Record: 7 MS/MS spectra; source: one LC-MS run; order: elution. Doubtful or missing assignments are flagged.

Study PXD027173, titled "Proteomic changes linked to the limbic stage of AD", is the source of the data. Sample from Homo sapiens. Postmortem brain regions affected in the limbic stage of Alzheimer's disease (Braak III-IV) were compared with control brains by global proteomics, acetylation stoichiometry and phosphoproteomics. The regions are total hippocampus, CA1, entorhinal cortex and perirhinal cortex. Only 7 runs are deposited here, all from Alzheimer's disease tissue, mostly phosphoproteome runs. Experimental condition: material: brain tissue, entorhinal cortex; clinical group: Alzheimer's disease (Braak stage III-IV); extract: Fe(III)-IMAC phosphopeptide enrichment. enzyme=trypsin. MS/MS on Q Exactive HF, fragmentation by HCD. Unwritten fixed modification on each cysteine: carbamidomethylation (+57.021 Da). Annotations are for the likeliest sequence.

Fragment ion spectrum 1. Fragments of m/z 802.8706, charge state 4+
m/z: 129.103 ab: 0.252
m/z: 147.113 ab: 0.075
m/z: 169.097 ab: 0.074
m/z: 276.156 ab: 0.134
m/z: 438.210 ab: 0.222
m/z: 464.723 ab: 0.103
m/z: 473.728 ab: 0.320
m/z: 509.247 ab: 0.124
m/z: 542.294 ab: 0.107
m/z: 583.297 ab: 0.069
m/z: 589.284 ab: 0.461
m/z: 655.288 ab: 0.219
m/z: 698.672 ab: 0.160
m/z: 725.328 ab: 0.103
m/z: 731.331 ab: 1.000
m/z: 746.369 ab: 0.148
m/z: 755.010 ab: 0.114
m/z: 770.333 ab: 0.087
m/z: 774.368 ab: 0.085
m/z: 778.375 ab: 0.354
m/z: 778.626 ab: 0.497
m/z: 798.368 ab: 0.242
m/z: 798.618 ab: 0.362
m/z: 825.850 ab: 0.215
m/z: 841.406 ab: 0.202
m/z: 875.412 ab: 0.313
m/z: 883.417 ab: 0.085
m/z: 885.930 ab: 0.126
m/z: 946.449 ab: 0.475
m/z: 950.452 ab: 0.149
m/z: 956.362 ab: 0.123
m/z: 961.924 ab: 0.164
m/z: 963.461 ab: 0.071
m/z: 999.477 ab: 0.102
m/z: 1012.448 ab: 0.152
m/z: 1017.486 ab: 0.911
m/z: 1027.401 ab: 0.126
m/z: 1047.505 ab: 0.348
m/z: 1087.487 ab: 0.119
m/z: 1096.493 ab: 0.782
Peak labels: {"y21+++": 731.33, "b11": 1017.49, "y21++": 1096.49, "precursor-H3PO4++++ 13C": 778.63, "b10": 946.45, "y5": 589.28, "precursor-NH3++++": 798.62, "precursor-H3PO4++++": 778.38, "y21-H3PO4++": 1047.51, "b10++": 473.73, "b9": 875.41, "y1-H2O": 129.10, "precursor-H2O++++": 798.37, "b9++": 438.21, "y12++": 655.29, "y15++": 825.85, "y18++": 961.92, "y19++": 1012.45, "b20++": 950.45, "b8": 746.37, "y2": 276.16, "b19++": 885.93, "y9": 1027.40, "b11++": 509.25, "y8": 956.36, "y21-H2O++": 1087.49, "y22+++": 755.01, "int(PATGSK)": 542.29, "b10-H2O++": 464.72, "b11-H2O": 999.48, "y1": 147.11, "b2-NH3": 169.10, "y19-H3PO4++": 963.46}
Best candidate: KGEGTTTAEAAPATGSKPDEPGKAGET[Phospho]PSEEK
Match confidence: good
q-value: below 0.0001
Organism: Homo sapiens

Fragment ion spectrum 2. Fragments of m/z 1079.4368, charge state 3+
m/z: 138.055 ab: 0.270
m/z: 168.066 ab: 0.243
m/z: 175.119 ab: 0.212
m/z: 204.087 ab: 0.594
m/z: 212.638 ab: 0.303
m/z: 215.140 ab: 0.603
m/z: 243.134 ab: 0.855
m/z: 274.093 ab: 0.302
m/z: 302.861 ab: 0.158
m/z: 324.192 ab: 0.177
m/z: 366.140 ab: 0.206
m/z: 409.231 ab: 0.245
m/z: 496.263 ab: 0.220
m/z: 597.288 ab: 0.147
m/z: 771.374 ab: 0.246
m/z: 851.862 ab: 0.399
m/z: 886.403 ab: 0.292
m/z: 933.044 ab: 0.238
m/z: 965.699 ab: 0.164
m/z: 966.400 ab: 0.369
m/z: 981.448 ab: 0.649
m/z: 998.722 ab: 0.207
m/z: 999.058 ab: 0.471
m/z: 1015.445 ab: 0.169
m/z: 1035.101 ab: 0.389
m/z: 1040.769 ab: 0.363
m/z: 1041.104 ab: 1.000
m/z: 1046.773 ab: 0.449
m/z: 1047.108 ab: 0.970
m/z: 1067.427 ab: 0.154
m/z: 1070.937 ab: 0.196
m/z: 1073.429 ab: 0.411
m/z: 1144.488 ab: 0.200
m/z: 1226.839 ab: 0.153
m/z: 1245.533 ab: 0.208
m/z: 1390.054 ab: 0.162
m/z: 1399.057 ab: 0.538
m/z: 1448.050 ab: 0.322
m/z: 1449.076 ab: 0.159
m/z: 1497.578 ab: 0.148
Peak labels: {"precursor-H3PO4+++ 13C": 1047.11, "b2": 243.13, "a2": 215.14, "y27-H3PO4++": 1399.06, "y28+++ 13C": 999.06, "precursor-H3PO4+++": 1046.77, "precursor-H2O+++": 1073.43, "y16++": 851.86, "y27++": 1448.05, "y8": 886.40, "y7": 771.37, "y3": 409.23, "y4": 496.26, "y1": 175.12, "y11": 1245.53, "y28+++": 998.72, "y10": 1144.49, "y20++": 1070.94, "b3-H2O": 324.19, "y9": 1015.45, "y27+++": 965.70, "y28++": 1497.58, "b6-H2O": 597.29}
Best candidate: ELVGDTGS[Phospho]QEGDHEPSGSETEEDTSSSPHR
Match confidence: tentative
Alternative assignments: ELVGDT[Phospho]GSQEGDHEPSGSETEEDTSSSPHR (speculative)
The fragments leave the site open.
Organism: Homo sapiens

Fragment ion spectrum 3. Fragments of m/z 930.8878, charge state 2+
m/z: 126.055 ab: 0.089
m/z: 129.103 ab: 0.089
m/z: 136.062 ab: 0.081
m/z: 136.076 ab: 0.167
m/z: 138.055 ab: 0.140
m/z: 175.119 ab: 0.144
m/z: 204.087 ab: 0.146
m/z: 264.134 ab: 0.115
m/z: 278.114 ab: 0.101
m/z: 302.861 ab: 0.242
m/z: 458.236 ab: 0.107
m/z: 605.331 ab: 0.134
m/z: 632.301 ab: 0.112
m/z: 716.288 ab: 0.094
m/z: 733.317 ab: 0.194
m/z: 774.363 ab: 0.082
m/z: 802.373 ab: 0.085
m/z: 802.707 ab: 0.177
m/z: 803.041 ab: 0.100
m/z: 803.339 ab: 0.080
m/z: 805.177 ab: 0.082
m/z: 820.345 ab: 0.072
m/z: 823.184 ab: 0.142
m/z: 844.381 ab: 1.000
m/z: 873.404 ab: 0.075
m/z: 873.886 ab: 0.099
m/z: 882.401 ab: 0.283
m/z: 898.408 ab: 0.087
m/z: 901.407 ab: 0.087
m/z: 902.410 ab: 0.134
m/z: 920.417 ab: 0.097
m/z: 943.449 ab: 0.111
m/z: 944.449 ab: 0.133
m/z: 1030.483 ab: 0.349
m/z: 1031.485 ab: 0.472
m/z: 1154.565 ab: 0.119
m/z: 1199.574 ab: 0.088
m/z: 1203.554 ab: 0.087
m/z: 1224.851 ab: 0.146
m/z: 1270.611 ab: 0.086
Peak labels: {"y8": 844.38, "y10": 1030.48, "b7-H3PO4": 733.32, "imm Y": 136.08, "y1": 175.12, "y6": 632.30, "y9": 943.45, "y4": 458.24, "b8-H3PO4": 820.35}
Best candidate: TDYNAS[Phospho]VSVPDSSGPER
Match confidence: fair
Alternative assignments: T[Phospho]DYNASVSVPDSSGPER (speculative)
The fragments leave the site open.
Organism: Homo sapiens

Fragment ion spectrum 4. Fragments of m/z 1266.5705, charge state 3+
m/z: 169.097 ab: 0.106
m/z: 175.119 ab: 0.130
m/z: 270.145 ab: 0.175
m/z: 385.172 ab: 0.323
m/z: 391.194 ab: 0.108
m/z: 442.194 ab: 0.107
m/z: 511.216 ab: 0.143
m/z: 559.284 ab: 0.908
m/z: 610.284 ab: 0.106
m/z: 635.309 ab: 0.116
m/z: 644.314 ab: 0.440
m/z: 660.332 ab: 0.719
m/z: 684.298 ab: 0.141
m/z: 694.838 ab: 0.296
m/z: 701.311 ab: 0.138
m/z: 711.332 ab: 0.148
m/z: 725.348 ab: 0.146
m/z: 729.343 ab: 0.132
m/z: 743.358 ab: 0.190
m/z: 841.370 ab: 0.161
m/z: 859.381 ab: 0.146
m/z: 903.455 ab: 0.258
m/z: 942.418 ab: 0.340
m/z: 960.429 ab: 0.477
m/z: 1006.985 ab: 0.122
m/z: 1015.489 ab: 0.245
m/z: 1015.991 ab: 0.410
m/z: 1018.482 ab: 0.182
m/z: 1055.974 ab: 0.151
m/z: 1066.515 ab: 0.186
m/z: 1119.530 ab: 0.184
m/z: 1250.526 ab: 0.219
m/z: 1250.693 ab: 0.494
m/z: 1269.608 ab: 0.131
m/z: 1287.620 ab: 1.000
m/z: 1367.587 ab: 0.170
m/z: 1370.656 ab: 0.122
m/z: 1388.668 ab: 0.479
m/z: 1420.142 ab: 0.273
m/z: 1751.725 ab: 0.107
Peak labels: {"y13": 1287.62, "y5": 559.28, "y6": 660.33, "y14": 1388.67, "b11": 960.43, "y13++": 644.31, "y21++ 13C": 1015.99, "b11-H2O": 942.42, "int(PATD)": 385.17, "y14++": 694.84, "y9": 903.46, "y21++": 1015.49, "y11": 1119.53, "y10": 1018.48, "int(ATP)": 270.15, "b10-H2O": 841.37, "b10": 859.38, "b8": 701.31, "y13-H2O": 1269.61, "y1": 175.12, "y14-H2O": 1370.66, "y21-NH3++": 1006.99, "y13-H2O++": 635.31, "y3": 391.19, "int(PATDG)": 442.19, "int(PA)": 169.10}
Best candidate: SATPATDGSATPATDGSVT[Phospho]PATDGSITPATDGSVTPATDR
Match confidence: tentative
Alternative assignments: SATPATDGSATPATDGS[Phospho]VTPATDGSITPATDGSVTPATDR (speculative); SATPATDGSATPAT[Phospho]DGSVTPATDGSITPATDGSVTPATDR (speculative)
The fragments leave the site open.
Organism: Homo sapiens

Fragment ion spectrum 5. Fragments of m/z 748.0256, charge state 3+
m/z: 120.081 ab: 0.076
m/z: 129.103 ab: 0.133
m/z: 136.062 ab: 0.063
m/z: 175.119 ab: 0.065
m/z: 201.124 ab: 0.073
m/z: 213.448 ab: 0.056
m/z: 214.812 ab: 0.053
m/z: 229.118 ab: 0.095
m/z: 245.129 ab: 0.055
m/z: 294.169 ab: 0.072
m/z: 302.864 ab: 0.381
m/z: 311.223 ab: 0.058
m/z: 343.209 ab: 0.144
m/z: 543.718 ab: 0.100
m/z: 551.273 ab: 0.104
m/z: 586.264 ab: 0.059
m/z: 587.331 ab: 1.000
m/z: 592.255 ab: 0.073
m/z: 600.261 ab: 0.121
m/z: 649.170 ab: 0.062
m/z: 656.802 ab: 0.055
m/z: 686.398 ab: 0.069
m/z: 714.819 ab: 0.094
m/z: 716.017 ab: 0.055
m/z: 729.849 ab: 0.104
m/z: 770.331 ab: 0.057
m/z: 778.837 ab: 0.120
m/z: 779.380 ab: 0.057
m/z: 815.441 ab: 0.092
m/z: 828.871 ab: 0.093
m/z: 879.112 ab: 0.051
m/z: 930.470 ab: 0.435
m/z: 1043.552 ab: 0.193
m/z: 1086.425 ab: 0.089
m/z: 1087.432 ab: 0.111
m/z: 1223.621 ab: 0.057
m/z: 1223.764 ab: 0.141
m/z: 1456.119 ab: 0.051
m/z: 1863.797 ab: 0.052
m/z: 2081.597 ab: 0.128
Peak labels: {"y5": 587.33, "y8": 930.47, "y9": 1043.55, "y3": 343.21, "b2++": 129.10, "b11++": 600.26, "b14++": 778.84, "b10 13C": 1087.43, "b11-H3PO4++": 551.27, "b14-H3PO4++": 729.85, "b10++": 543.72, "int(LD)": 229.12, "y7": 815.44, "b10": 1086.43, "imm F": 120.08, "int(LD-CO)": 201.12, "y5++": 294.17, "y6": 686.40, "y1": 175.12, "b14-NH3++": 770.33, "b15-H3PO4++": 779.38, "int(PF)": 245.13, "b12++": 656.80}
Best candidate: KKGSMS[Phospho]DSANILDEVPFPAR
Match confidence: speculative
Alternative assignments: KKGS[Phospho]MSDSANILDEVPFPAR (speculative); KKGSMSDS[Phospho]ANILDEVPFPAR (speculative)
The fragments leave the site open.
Organism: Homo sapiens

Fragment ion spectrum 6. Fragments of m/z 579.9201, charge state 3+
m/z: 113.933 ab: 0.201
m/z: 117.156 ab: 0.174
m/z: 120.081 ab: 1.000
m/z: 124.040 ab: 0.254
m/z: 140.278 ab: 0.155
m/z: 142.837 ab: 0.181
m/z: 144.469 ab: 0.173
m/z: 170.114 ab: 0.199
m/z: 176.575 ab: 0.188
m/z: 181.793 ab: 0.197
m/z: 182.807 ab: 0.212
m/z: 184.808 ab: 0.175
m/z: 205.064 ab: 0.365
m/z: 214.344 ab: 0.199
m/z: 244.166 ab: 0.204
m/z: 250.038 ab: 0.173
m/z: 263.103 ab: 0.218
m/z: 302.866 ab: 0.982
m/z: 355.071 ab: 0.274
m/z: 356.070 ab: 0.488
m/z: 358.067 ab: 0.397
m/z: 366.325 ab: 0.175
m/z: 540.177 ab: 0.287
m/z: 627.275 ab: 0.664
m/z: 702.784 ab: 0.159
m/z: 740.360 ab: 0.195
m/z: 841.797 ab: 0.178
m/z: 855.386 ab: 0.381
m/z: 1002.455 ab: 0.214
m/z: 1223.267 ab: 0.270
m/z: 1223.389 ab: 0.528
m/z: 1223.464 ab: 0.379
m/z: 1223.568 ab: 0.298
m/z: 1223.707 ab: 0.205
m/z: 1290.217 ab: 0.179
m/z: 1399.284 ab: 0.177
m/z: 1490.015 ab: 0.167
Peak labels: {"imm F": 120.08, "y5": 627.28, "y7": 855.39, "b2": 205.06, "b5": 540.18, "y8": 1002.46, "y2": 244.17, "y6": 740.36}
Best candidate: GM[Oxidation]YDGPVFDLTTT[Phospho]PK
Match confidence: fair
Alternative assignments: GM[Oxidation]YDGPVFDLT[Phospho]TTPK (speculative); GM[Oxidation]YDGPVFDLTT[Phospho]TPK (speculative)
The fragments leave the site open.
Organism: Homo sapiens

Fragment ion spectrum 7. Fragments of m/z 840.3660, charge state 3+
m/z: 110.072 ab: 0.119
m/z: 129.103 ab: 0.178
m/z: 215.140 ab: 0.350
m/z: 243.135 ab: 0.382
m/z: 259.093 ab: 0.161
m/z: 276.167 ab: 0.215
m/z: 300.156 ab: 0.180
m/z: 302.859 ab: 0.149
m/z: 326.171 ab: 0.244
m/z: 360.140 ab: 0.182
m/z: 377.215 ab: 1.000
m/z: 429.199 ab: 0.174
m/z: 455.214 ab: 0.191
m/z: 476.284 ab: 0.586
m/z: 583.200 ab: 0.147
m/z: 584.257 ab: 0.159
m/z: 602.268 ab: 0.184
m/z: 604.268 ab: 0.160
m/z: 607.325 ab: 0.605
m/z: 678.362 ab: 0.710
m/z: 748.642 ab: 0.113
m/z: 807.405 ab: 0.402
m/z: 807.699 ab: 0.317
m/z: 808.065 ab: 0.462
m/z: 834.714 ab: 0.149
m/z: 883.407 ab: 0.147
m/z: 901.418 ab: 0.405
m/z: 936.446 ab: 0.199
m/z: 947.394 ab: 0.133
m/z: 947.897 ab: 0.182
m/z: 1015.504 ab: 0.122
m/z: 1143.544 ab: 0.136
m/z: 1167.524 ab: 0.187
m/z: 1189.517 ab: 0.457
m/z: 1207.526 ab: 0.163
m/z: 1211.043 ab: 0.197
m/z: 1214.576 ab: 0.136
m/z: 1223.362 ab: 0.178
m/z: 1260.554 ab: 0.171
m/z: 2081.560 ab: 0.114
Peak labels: {"y3": 377.22, "y6": 678.36, "y5": 607.33, "y4": 476.28, "b8": 901.42, "y7": 807.41, "b2": 243.14, "a2": 215.14, "precursor-H3PO4+++": 807.70, "b3-H2O": 326.17, "y2": 276.17, "y8": 936.45, "b4-H2O": 455.21, "b5": 602.27, "int(TEE)": 360.14, "int(ELG)": 300.16, "int(EELG)": 429.20, "y11-H3PO4": 1207.53, "int(EE)": 259.09, "y11-H3PO4++": 604.27, "b5-H2O": 584.26, "b8-H2O": 883.41, "b10": 1143.54, "b11": 1214.58}
Best candidate: ELTEELGELEASS[Phospho]DEEAMVTTR
Match confidence: good
Alternative assignments: ELTEELGELEAS[Phospho]SDEEAMVTTR (speculative)
The fragments leave the site open.
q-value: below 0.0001
Organism: Homo sapiens